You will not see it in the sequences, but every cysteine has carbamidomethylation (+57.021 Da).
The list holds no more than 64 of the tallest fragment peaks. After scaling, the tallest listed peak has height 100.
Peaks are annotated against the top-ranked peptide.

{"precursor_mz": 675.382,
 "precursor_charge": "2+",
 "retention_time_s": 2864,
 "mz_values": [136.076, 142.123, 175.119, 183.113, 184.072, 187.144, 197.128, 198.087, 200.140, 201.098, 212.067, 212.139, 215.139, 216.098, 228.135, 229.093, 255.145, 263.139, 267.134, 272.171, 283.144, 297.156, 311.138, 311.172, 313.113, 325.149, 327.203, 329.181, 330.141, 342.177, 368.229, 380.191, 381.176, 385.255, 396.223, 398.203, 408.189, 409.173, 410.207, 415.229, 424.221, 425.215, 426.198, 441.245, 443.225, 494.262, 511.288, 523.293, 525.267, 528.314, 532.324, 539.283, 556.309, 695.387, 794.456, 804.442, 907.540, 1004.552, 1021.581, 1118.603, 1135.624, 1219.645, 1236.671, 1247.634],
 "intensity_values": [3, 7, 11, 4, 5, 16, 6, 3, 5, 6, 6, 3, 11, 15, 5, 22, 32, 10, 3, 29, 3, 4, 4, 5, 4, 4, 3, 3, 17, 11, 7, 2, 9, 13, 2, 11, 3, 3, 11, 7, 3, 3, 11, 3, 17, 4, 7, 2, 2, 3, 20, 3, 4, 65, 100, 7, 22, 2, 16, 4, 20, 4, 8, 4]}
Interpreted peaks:
- 175.119: y1
- 272.171: y2
- 385.255: y3
- 532.324: y4
- 695.387: y5
- 794.456: y6
- 907.540: y7
- 1021.581: y8
- 1135.624: y9
- 1236.671: y10
- 215.139: b2
- 329.181: b3
- 443.225: b4
- 556.309: b5
- 255.145: y2-17
- 368.229: y3-17
- 1004.552: y8-17
- 1118.603: y9-17
- 1219.645: y10-17
- 197.128: b2-18
- 311.172: b3-18
- 425.215: b4-18
- 426.198: b4-17
- 539.283: b5-17
- 187.144: a2
- 415.229: a4
- 528.314: a5
- 198.087: internal TN-18
- 200.140: internal NI-28
- 201.098: internal NN-28
- 216.098: internal TN
- 228.135: internal NI
- 229.093: internal NN
- 263.139: internal VY
- 283.144: internal YF-28
- 311.138: internal YF
- 327.203: internal NIV
- 330.141: internal TNN
- 342.177: internal NNI
- 410.207: internal VYF
- 424.221: internal YFL
- 441.245: internal NNIV
- 523.293: internal IVYF
- 136.076: immonium Y
Top hit: ITNNIVYFLPR (prob. 0.99)
Elemental formula: C64H100N16O16 | Neutral mass: 1348.749 Da | Residues whose order the peaks leave open: none

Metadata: Sample conditions: run type: standard. Fragmentation type: HCD. The peptides are synthetic standards.